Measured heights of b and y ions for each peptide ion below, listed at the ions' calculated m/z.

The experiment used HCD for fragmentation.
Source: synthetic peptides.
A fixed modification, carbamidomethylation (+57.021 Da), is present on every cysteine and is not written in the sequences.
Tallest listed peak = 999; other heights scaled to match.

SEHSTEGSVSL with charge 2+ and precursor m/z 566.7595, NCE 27
Mz = 132.102 rel = 230 label = y1, Mz = 219.134 rel = 999 label = y2, Mz = 318.202 rel = 40 label = y3, Mz = 336.135 rel = 10 label = b6^2,
Mz = 354.141 rel = 40 label = b3, Mz = 408.162 rel = 40 label = b8^2, Mz = 441.173 rel = 30 label = b4, Mz = 457.696 rel = 70 label = b9^2,
Mz = 501.212 rel = 240 label = b10^2, Mz = 542.221 rel = 30 label = b5, Mz = 671.263 rel = 100 label = b6, Mz = 728.285 rel = 80 label = b7,
Mz = 815.317 rel = 350 label = b8, Mz = 914.385 rel = 420 label = b9, Mz = 1001.417 rel = 170 label = b10

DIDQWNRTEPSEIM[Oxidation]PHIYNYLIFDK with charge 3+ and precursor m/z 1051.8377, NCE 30
Mz = 147.113 rel = 379 label = y1, Mz = 229.118 rel = 52 label = b2, Mz = 262.140 rel = 655 label = y2, Mz = 409.208 rel = 999 label = y3,
Mz = 472.204 rel = 52 label = b4, Mz = 522.292 rel = 310 label = y4, Mz = 579.762 rel = 52 label = b9^2, Mz = 635.376 rel = 52 label = y5,
Mz = 663.348 rel = 327 label = y10^2, Mz = 711.874 rel = 568 label = y11^2, Mz = 736.326 rel = 172 label = b12^2, Mz = 785.392 rel = 34 label = y12^2,
Mz = 792.868 rel = 34 label = b13^2, Mz = 798.440 rel = 69 label = y6, Mz = 912.483 rel = 138 label = y7, Mz = 928.427 rel = 138 label = b7,
Mz = 983.442 rel = 276 label = b16^2, Mz = 998.498 rel = 52 label = y16^2, Mz = 1039.984 rel = 121 label = b17^2, Mz = 1075.546 rel = 465 label = y8,
Mz = 1121.515 rel = 52 label = b18^2, Mz = 1158.517 rel = 586 label = b9, Mz = 1178.537 rel = 327 label = b19^2, Mz = 1188.630 rel = 276 label = y9,
Mz = 1260.068 rel = 327 label = b20^2, Mz = 1316.610 rel = 396 label = b21^2, Mz = 1325.689 rel = 69 label = y10, Mz = 1341.655 rel = 138 label = y21^2,
Mz = 1373.152 rel = 121 label = b22^2, Mz = 1422.742 rel = 465 label = y11, Mz = 1471.645 rel = 276 label = b12, Mz = 1584.729 rel = 155 label = b13,
Mz = 1731.764 rel = 138 label = b14

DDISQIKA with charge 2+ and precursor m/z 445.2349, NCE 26
Mz = 218.150 rel = 270 label = y2, Mz = 231.061 rel = 330 label = b2, Mz = 330.208 rel = 80 label = y6^2, Mz = 331.234 rel = 130 label = y3,
Mz = 344.145 rel = 120 label = b3, Mz = 431.177 rel = 40 label = b4, Mz = 459.293 rel = 90 label = y4, Mz = 546.325 rel = 999 label = y5,
Mz = 559.236 rel = 40 label = b5, Mz = 659.409 rel = 450 label = y6, Mz = 672.320 rel = 30 label = b6, Mz = 774.436 rel = 40 label = y7

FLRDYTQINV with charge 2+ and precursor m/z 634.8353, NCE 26
Mz = 118.086 rel = 30 label = y1, Mz = 232.129 rel = 559 label = y2, Mz = 261.160 rel = 30 label = b2, Mz = 345.213 rel = 110 label = y3,
Mz = 398.703 rel = 30 label = b6^2, Mz = 417.261 rel = 30 label = b3, Mz = 462.732 rel = 300 label = b7^2, Mz = 473.272 rel = 10 label = y4,
Mz = 519.274 rel = 110 label = b8^2, Mz = 532.288 rel = 20 label = b4, Mz = 576.296 rel = 100 label = b9^2, Mz = 695.351 rel = 100 label = b5,
Mz = 796.399 rel = 190 label = b6, Mz = 924.457 rel = 999 label = b7, Mz = 1008.511 rel = 30 label = y8, Mz = 1037.542 rel = 939 label = b8,
Mz = 1151.584 rel = 100 label = b9

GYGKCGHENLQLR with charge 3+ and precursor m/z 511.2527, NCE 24
Mz = 221.092 rel = 62 label = b2, Mz = 380.663 rel = 125 label = b7^2, Mz = 445.185 rel = 125 label = b8^2, Mz = 563.775 rel = 187 label = y9^2,
Mz = 643.389 rel = 125 label = y5, Mz = 656.333 rel = 999 label = y11^2, Mz = 772.431 rel = 125 label = y6

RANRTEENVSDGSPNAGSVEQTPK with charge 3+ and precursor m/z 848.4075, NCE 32
Mz = 147.113 rel = 120 label = y1, Mz = 244.166 rel = 799 label = y2, Mz = 345.213 rel = 160 label = y3, Mz = 364.694 rel = 80 label = b6^2,
Mz = 429.215 rel = 80 label = b7^2, Mz = 473.272 rel = 80 label = y4, Mz = 486.236 rel = 80 label = b8^2, Mz = 535.771 rel = 40 label = b9^2,
Mz = 564.288 rel = 80 label = y11^2, Mz = 602.314 rel = 80 label = y5, Mz = 636.800 rel = 999 label = b11^2, Mz = 665.311 rel = 80 label = b12^2,
Mz = 708.827 rel = 320 label = b13^2, Mz = 814.375 rel = 120 label = b15^2, Mz = 845.436 rel = 40 label = y8, Mz = 849.893 rel = 80 label = b16^2,
Mz = 878.404 rel = 120 label = b17^2, Mz = 916.473 rel = 40 label = y9, Mz = 921.920 rel = 240 label = b18^2, Mz = 971.465 rel = 200 label = b8,
Mz = 1035.975 rel = 400 label = b20^2, Mz = 1100.005 rel = 320 label = b21^2, Mz = 1127.569 rel = 160 label = y11, Mz = 1150.529 rel = 440 label = b22^2,
Mz = 1271.623 rel = 240 label = y13, Mz = 1272.593 rel = 280 label = b11

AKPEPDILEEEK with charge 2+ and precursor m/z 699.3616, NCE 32
Mz = 147.113 rel = 120 label = y1, Mz = 200.139 rel = 200 label = b2, Mz = 276.155 rel = 80 label = y2, Mz = 405.198 rel = 50 label = y3,
Mz = 426.235 rel = 40 label = b4, Mz = 486.748 rel = 190 label = y8^2, Mz = 534.241 rel = 110 label = y4, Mz = 599.796 rel = 539 label = y10^2,
Mz = 647.325 rel = 140 label = y5, Mz = 663.843 rel = 50 label = y11^2, Mz = 760.409 rel = 180 label = y6, Mz = 875.436 rel = 60 label = y7,
Mz = 972.488 rel = 999 label = y8, Mz = 1101.531 rel = 70 label = y9, Mz = 1122.568 rel = 30 label = b10, Mz = 1198.584 rel = 569 label = y10

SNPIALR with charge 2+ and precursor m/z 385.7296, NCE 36
Mz = 175.119 rel = 649 label = y1, Mz = 202.082 rel = 260 label = b2, Mz = 285.192 rel = 130 label = y5^2, Mz = 288.203 rel = 160 label = y2,
Mz = 342.214 rel = 180 label = y6^2, Mz = 359.240 rel = 989 label = y3, Mz = 472.324 rel = 799 label = y4, Mz = 569.377 rel = 999 label = y5

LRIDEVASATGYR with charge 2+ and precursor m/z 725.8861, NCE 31
Mz = 175.119 rel = 919 label = y1, Mz = 270.192 rel = 200 label = b2, Mz = 496.251 rel = 120 label = y4, Mz = 498.303 rel = 999 label = b4,
Mz = 627.346 rel = 629 label = b5, Mz = 654.321 rel = 280 label = y6, Mz = 725.358 rel = 380 label = y7, Mz = 824.426 rel = 410 label = y8,
Mz = 953.469 rel = 719 label = y9, Mz = 955.521 rel = 230 label = b9, Mz = 1068.496 rel = 350 label = y10, Mz = 1113.590 rel = 310 label = b11,
Mz = 1181.580 rel = 450 label = y11

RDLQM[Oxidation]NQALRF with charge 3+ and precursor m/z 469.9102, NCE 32
Mz = 166.086 rel = 350 label = y1, Mz = 257.143 rel = 120 label = b4^2, Mz = 272.135 rel = 380 label = b2, Mz = 322.187 rel = 250 label = y2,
Mz = 330.660 rel = 70 label = b5^2, Mz = 385.219 rel = 539 label = b3, Mz = 435.271 rel = 539 label = y3, Mz = 451.711 rel = 60 label = b7^2,
Mz = 506.309 rel = 889 label = y4, Mz = 513.278 rel = 999 label = b4, Mz = 634.367 rel = 300 label = y5, Mz = 660.313 rel = 160 label = b5,
Mz = 748.410 rel = 250 label = y6, Mz = 774.356 rel = 110 label = b6

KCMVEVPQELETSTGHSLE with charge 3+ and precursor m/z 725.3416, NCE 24
Mz = 148.060 rel = 353 label = y1, Mz = 261.145 rel = 59 label = y2, Mz = 416.196 rel = 59 label = y8^2, Mz = 422.706 rel = 59 label = b7^2,
Mz = 485.235 rel = 59 label = y4, Mz = 486.736 rel = 59 label = b8^2, Mz = 519.242 rel = 59 label = b4, Mz = 537.259 rel = 88 label = y10^2,
Mz = 542.257 rel = 118 label = y5, Mz = 551.257 rel = 382 label = b9^2, Mz = 607.799 rel = 206 label = b10^2, Mz = 643.305 rel = 147 label = y6,
Mz = 648.284 rel = 147 label = b5, Mz = 672.320 rel = 147 label = b11^2, Mz = 714.336 rel = 558 label = y13^2, Mz = 722.844 rel = 88 label = b12^2,
Mz = 730.337 rel = 294 label = y7, Mz = 747.353 rel = 999 label = b6, Mz = 831.384 rel = 470 label = y8, Mz = 957.440 rel = 118 label = b17^2,
Mz = 960.427 rel = 353 label = y9, Mz = 972.464 rel = 147 label = b8, Mz = 1013.982 rel = 176 label = b18^2, Mz = 1073.511 rel = 118 label = y10,
Mz = 1101.507 rel = 235 label = b9, Mz = 1202.554 rel = 88 label = y11

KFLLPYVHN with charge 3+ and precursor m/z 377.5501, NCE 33
Mz = 133.061 rel = 90 label = y1, Mz = 270.120 rel = 999 label = y2, Mz = 276.171 rel = 90 label = b2, Mz = 315.156 rel = 260 label = y5^2,
Mz = 369.188 rel = 280 label = y3, Mz = 389.255 rel = 609 label = b3, Mz = 502.339 rel = 300 label = b4, Mz = 532.251 rel = 240 label = y4,
Mz = 599.392 rel = 20 label = b5, Mz = 629.304 rel = 210 label = y5

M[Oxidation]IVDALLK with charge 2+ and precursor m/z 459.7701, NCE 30
Mz = 147.113 rel = 290 label = y1, Mz = 260.197 rel = 290 label = y2, Mz = 261.127 rel = 150 label = b2, Mz = 329.710 rel = 30 label = y6^2,
Mz = 360.195 rel = 90 label = b3, Mz = 373.281 rel = 90 label = y3, Mz = 444.318 rel = 220 label = y4, Mz = 475.222 rel = 20 label = b4,
Mz = 546.259 rel = 50 label = b5, Mz = 559.345 rel = 430 label = y5, Mz = 658.413 rel = 999 label = y6, Mz = 771.497 rel = 150 label = y7